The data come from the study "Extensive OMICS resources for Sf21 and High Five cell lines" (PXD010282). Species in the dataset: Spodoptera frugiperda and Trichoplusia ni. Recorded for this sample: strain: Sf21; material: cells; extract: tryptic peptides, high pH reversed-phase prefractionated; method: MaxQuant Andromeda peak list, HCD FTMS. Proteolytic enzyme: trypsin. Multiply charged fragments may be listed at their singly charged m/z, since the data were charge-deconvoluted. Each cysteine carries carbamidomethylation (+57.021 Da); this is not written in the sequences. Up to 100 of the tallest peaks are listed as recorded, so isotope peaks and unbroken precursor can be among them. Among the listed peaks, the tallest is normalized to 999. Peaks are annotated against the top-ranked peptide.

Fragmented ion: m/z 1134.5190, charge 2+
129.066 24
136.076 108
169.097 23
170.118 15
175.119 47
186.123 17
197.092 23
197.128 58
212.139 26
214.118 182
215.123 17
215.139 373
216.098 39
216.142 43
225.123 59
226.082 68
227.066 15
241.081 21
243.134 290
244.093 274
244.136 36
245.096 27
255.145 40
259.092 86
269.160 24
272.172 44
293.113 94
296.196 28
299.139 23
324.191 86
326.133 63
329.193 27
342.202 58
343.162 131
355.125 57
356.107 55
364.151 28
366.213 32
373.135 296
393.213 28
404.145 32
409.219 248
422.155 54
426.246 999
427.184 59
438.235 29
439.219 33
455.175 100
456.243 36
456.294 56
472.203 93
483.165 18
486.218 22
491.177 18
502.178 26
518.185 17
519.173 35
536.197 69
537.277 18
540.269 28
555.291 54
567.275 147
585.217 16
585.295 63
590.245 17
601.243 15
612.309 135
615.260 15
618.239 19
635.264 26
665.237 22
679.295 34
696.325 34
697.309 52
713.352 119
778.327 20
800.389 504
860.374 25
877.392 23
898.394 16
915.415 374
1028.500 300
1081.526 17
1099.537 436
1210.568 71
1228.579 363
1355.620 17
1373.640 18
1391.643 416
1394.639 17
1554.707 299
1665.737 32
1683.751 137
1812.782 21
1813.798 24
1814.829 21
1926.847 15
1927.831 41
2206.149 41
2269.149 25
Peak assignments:
* 175.119 = y1
* 272.172 = y2
* 329.193 = y3
* 426.246 = y4
* 555.291 = y5
* 612.309 = y6
* 713.352 = y7
* 800.389 = y8
* 915.415 = y9
* 1028.500 = y10
* 1099.537 = y11
* 1228.579 = y12
* 1391.643 = y13
* 696.325 = y13++
* 1554.707 = y14
* 1683.751 = y15
* 1812.782 = y16
* 1926.847 = y17
* 243.134 = b2
* 342.202 = b3
* 456.243 = b4
* 877.392 = b7
* 255.145 = y2-NH3
* 409.219 = y4-NH3
* 537.277 = y5-H2O
* 898.394 = y9-NH3
* 1081.526 = y11-H2O
* 1210.568 = y12-H2O
* 1373.640 = y13-H2O
* 1665.737 = y15-H2O
* 225.123 = b2-H2O
* 324.191 = b3-H2O
* 438.235 = b4-H2O
* 439.219 = b4-NH3
* 567.275 = b5-H2O
* 697.309 = b6-NH3
* 860.374 = b7-NH3
* 215.139 = a2
* 186.123 = internal VN-CO
* 214.118 = internal VN
* 216.098 = internal NE-CO
* 226.082 = internal NE-H2O
* 241.081 = internal EE-H2O
* 244.093 = internal NE
* 259.092 = internal EE
* 293.113 = internal EY
* 343.162 = internal VNE
* 355.125 = internal NEE-H2O
* 364.151 = internal YEA
* 373.135 = internal NEE
* 404.145 = internal EEY-H2O
* 422.155 = internal EEY
* 472.203 = internal VNEE
* 536.197 = internal NEEY
* 585.217 = internal EEYY
* 136.076 = Y immonium
* 215.123 = internal VN iso1
* 216.142 = a2 iso1
* 244.136 = b2 iso1
* 245.096 = internal NE iso1
* 1813.798 = y16 iso1
Leading candidate: EIVNEEYYEALDSTGEPGPR, probability 99%
Theoretical neutral mass: 2267.0230 Da | Mass error: +0.2 ppm | Explained intensity: 87% | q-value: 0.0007 | Observed mass: 2267.023 Da | Residues whose order the peaks leave open: E1-I2